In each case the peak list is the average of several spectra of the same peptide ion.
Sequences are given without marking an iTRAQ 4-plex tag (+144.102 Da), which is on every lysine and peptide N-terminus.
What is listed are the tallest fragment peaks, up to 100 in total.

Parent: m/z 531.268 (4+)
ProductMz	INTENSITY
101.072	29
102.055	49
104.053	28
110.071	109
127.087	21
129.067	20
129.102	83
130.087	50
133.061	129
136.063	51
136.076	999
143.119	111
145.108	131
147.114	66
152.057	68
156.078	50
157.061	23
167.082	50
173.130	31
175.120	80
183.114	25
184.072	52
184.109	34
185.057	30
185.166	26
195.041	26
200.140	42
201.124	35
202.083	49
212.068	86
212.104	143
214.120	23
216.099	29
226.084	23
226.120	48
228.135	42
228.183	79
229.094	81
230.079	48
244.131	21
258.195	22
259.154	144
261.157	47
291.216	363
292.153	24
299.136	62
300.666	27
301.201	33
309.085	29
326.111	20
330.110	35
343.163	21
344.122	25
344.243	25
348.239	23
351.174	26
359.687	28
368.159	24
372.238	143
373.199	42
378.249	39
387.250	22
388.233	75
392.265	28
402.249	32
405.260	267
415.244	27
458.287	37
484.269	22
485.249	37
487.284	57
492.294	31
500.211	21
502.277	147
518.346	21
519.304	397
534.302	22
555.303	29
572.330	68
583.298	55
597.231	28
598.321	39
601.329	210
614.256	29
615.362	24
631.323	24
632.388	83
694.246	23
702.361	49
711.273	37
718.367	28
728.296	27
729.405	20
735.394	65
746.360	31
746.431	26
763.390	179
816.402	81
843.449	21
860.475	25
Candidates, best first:
#1 NLNNYPNSSNNNLNNK (0.99)
Formula: C82[13C]6H140N28[15N]2O31
Theoretical neutral mass: 2121.0443 Da
Stretches of unproven order: N3-Y5, P6-N10
Matched peaks: 291.22: y1 +K, 405.26: y2 +N, 519.30: y3 +N, 632.39: y4 +L, 746.43: y5 +N, 860.48: y6 +N, 259.15: b1 +N, 372.24: b2 +L, 763.39: b5 +NNY, 387.25: y2-18, 388.23: y2-17, 502.28: y3-17, 615.36: y4-17, 729.41: y5-17, 843.45: y6-17, 583.30: b4-17, 746.36: b5-17, 344.24: a2, 458.29: a3, 735.39: a5, 184.07: NS-18 internal, 184.11: PN-28 internal, 200.14: LN-28 internal, 202.08: NS internal, 212.10: PN internal, 228.14: LN internal, 229.09: NN internal, 299.14: PNS internal, 500.21: PNSSN internal, 614.26: PNSSNN internal, 136.08: immonium Y, 145.11: whole tag

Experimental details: Taxon: Plasmodium falciparum. Fragmented using HCD.